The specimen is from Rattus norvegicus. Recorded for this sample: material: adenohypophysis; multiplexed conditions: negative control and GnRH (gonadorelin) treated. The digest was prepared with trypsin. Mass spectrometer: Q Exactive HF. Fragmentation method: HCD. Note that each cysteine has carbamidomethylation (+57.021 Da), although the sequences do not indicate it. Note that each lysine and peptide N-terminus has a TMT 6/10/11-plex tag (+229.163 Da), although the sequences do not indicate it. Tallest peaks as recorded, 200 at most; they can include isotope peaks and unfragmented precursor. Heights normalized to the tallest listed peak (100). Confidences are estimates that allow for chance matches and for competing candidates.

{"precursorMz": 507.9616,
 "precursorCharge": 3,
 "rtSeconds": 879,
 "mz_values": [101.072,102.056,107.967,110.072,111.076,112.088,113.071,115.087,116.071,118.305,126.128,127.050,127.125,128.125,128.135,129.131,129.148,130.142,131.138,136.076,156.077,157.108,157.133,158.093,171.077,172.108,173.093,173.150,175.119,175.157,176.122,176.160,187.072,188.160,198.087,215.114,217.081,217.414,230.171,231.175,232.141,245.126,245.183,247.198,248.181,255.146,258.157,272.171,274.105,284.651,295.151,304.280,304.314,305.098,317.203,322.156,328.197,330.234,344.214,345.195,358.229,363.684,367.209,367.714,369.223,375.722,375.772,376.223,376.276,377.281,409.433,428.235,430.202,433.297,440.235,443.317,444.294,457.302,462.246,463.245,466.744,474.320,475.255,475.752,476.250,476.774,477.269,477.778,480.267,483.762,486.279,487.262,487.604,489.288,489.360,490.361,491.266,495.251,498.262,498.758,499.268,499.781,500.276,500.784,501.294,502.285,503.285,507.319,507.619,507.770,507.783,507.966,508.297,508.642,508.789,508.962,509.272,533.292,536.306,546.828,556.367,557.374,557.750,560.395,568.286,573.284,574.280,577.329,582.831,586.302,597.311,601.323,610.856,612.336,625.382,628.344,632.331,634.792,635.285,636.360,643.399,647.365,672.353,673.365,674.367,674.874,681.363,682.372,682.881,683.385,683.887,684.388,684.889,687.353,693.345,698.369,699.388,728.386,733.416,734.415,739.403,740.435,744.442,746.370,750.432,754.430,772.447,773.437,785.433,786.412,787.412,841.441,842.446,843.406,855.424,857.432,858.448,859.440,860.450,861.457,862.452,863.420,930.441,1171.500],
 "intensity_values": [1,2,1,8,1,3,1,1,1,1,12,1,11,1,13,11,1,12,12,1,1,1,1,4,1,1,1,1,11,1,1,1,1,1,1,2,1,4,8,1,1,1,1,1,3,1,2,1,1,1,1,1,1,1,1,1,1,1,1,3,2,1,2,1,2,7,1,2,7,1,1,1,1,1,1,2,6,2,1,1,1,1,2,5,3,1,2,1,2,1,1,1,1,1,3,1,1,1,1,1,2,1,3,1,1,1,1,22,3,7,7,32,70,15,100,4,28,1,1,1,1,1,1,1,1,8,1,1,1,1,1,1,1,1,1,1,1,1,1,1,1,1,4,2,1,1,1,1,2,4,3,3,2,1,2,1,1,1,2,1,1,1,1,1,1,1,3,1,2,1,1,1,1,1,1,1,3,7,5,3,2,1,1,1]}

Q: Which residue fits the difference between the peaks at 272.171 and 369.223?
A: They sit 97.052 apart, and that matches proline (P) (residue mass 97.053).

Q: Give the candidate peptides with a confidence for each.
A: QVVSEPQRPPR
Estimated confidence: 99%
Also possible: -

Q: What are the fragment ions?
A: 101.072 = immonium Q; 102.056 = immonium E; 112.088 = immonium R-NH3; 126.128 = tag reporter; 127.125 = tag reporter; 128.125 = tag reporter; 128.135 = tag reporter; 129.131 = tag reporter; 130.142 = tag reporter; 131.138 = tag reporter; 157.108 = y1-H2O; 158.093 = y1-NH3; 175.119 = y1; 176.122 = y1 M+1; 230.171 = whole tag; 231.175 = whole tag M+1; 255.146 = y2-NH3; 272.171 = y2; 330.234 = a1; 358.229 = b1; 367.209 = y6-NH3++; 367.714 = y6-NH3++ M+1; 369.223 = y3; 375.722 = y6++; 376.223 = y6++ M+1; 440.235 = y7++; 457.302 = b2; 475.255 = y8-NH3++; 483.762 = y8++; 502.285 = parent-NH3+++; 507.319 = y4-H2O; 507.966 = parent+++; 533.292 = y9++; 556.367 = b3; 557.374 = b3 M+1; 577.329 = b8++; 582.831 = y10++; 625.382 = b4-H2O; 636.360 = y5-NH3; 643.399 = b4; 733.416 = y6-NH3; 734.415 = y6-NH3 M+1; 744.442 = a5; 750.432 = y6; 754.430 = b5-H2O; 772.447 = b5